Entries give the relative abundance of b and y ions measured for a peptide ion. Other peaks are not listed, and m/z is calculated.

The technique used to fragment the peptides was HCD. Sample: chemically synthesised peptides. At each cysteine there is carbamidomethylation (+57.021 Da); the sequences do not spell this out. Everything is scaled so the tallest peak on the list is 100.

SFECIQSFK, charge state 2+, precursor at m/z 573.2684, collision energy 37
<147.11, 53> y1
<235.11, 87> b2
<294.18, 41> y2
<364.15, 15> b3
<381.21, 100> y3
<391.70, 1> y6²⁺
<509.27, 59> y4
<524.18, 5> b4
<622.36, 50> y5
<637.27, 1> b5
<782.39, 72> y6
<911.43, 87> y7

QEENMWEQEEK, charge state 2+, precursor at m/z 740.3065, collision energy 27
<147.11, 15> y1
<258.11, 27> b2
<276.16, 22> y2
<387.15, 10> b3
<405.20, 18> y3
<424.69, 1> y6²⁺
<490.21, 1> y7²⁺
<501.19, 4> b4
<533.26, 37> y4
<547.23, 2> y8²⁺
<611.76, 1> y9²⁺
<632.23, 5> b5
<662.30, 72> y5
<818.31, 4> b6
<848.38, 100> y6
<947.36, 3> b7
<979.42, 32> y7
<1075.41, 1> b8
<1093.46, 26> y8
<1222.50, 33> y9
<1351.55, 5> y10

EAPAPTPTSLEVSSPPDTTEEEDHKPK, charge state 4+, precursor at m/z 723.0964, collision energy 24
<201.09, 6> b2
<244.17, 6> y2
<369.18, 7> b4
<508.24, 11> y13³⁺
<509.32, 4> y4
<567.28, 4> b6
<599.28, 4> y16³⁺
<713.33, 5> y12²⁺
<761.85, 100> y13²⁺
<775.04, 13> y21³⁺
<805.37, 62> y14²⁺
<841.07, 11> y23³⁺
<848.89, 81> y15²⁺
<852.41, 4> b9
<864.75, 4> y24³⁺
<897.10, 7> y25³⁺
<898.42, 38> y16²⁺
<962.94, 30> y17²⁺
<965.49, 4> b10
<1094.54, 15> b11
<1162.05, 4> y21²⁺
<1193.60, 4> b12
<1522.70, 3> y13

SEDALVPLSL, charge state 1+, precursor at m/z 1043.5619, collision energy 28
<332.11, 6> b3
<403.15, 13> b4
<429.27, 100> y4
<516.23, 30> b5
<528.34, 10> y5
<615.30, 20> b6

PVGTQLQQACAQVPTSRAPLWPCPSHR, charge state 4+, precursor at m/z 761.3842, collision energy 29
<175.12, 6> y1
<197.13, 3> b2
<248.63, 1> y4²⁺
<254.15, 2> b3
<312.18, 1> y2
<328.65, 1> y5²⁺
<355.20, 2> b4
<377.18, 19> y6²⁺
<399.21, 1> y3
<470.22, 3> y7²⁺
<483.26, 7> b5
<496.26, 15> y4
<554.62, 2> y14³⁺
<596.34, 9> b6
<656.29, 4> y5
<724.40, 9> b7
<732.37, 1> y12²⁺
<753.35, 34> y6
<782.89, 2> y13²⁺
<816.40, 1> y21³⁺
<831.42, 100> y14²⁺
<852.46, 7> b8
<880.95, 14> y15²⁺
<923.49, 8> b9
<939.43, 2> y7
<944.98, 8> y16²⁺
<947.48, 2> b18²⁺
<980.50, 6> y17²⁺
<982.49, 1> y26³⁺
<1052.55, 6> b20²⁺
<1060.52, 6> y18²⁺
<1083.53, 3> b10
<1096.04, 3> y19²⁺
<1149.56, 2> y9
<1154.56, 3> b11
<1160.07, 1> y20²⁺
<1220.60, 1> y10
<1282.62, 3> b12
<1381.69, 2> b13

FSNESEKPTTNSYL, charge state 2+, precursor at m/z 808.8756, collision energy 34
<132.10, 20> y1
<235.11, 49> b2
<295.17, 100> y2
<349.15, 29> b3
<382.20, 6> y3
<478.19, 43> b4
<561.26, 3> b10²⁺
<565.23, 16> b5
<618.28, 9> b11²⁺
<661.80, 10> b12²⁺
<694.27, 25> b6
<795.39, 42> y7
<822.36, 20> b7
<919.42, 5> b8
<923.48, 21> y8
<1020.46, 12> b9
<1052.53, 10> y9
<1121.51, 16> b10
<1139.56, 23> y10
<1235.55, 10> b11
<1268.60, 10> y11
<1322.59, 22> b12
<1382.64, 6> y12
<1469.68, 4> y13

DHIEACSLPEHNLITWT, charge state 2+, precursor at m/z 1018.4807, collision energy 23
<253.09, 23> b2
<306.14, 9> y2
<366.18, 13> b3
<407.19, 20> y3
<495.22, 18> b4
<520.28, 5> y4
<566.26, 12> b5
<702.30, 7> b12²⁺
<726.29, 8> b6
<758.85, 48> b13²⁺
<813.32, 7> b7
<815.39, 94> b14²⁺
<865.91, 100> b15²⁺
<884.46, 6> y7
<926.40, 27> b8
<1110.56, 36> y9

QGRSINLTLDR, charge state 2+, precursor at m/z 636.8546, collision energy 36
<175.12, 100> y1
<186.09, 2> b2
<290.15, 6> y2
<328.68, 2> b6²⁺
<342.19, 9> b3
<385.22, 2> b7²⁺
<403.23, 6> y3
<429.22, 2> b4
<435.74, 2> b8²⁺
<504.28, 19> y4
<542.30, 2> b5
<572.83, 3> y10²⁺
<617.36, 15> y5
<656.35, 11> b6
<731.40, 29> y6
<769.43, 9> b7
<844.49, 9> y7
<870.48, 10> b8
<931.52, 28> y8
<983.56, 4> b9
<1098.59, 51> b10

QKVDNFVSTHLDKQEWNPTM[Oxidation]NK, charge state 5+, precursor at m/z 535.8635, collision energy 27
<147.11, 14> y1
<261.16, 7> y2
<303.65, 29> y5²⁺
<360.67, 5> y6²⁺
<366.69, 6> b6²⁺
<408.19, 10> y3
<509.24, 12> y4
<510.26, 4> b9²⁺
<552.93, 21> y13³⁺
<585.30, 9> b5
<586.61, 10> y14³⁺
<606.29, 88> y5
<615.62, 100> y15³⁺
<648.65, 96> y16³⁺
<697.67, 17> y17³⁺
<703.82, 10> y11²⁺
<720.33, 20> y6
<732.37, 19> b6
<760.36, 17> y12²⁺
<774.03, 9> y19³⁺
<906.41, 9> y7
<972.47, 8> y16²⁺

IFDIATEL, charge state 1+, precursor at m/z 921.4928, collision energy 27
<261.16, 10> b2
<362.19, 5> y3
<376.19, 100> b3
<433.23, 4> y4
<489.27, 14> b4
<546.31, 3> y5
<560.31, 15> b5
<661.36, 7> b6
<790.40, 9> b7
<808.41, 1> y7

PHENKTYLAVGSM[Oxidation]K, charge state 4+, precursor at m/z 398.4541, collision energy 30
<147.11, 10> y1
<191.09, 3> y3²⁺
<219.60, 3> y4²⁺
<235.12, 35> b2
<269.14, 6> y5²⁺
<294.15, 14> y2
<354.18, 4> b6²⁺
<364.16, 7> b3
<381.18, 15> y3
<435.71, 9> b7²⁺
<438.20, 100> y4
<492.25, 10> b8²⁺
<527.77, 8> b9²⁺
<537.27, 20> y5
<606.30, 9> b5
<608.31, 6> y6
<707.35, 4> b6
<721.39, 2> y7
<870.41, 1> b7

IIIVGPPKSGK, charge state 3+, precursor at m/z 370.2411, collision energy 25
<147.11, 1> y1
<204.13, 1> y2
<227.18, 33> b2
<291.17, 3> y3
<307.19, 12> y6²⁺
<335.70, 29> y7²⁺
<340.26, 2> b3
<385.23, 34> y8²⁺
<419.26, 1> y4
<441.77, 41> y9²⁺
<496.35, 1> b5
<498.32, 14> y10²⁺
<516.31, 14> y5
<613.37, 18> y6
<670.39, 100> y7
<769.46, 36> y8
<882.54, 1> y9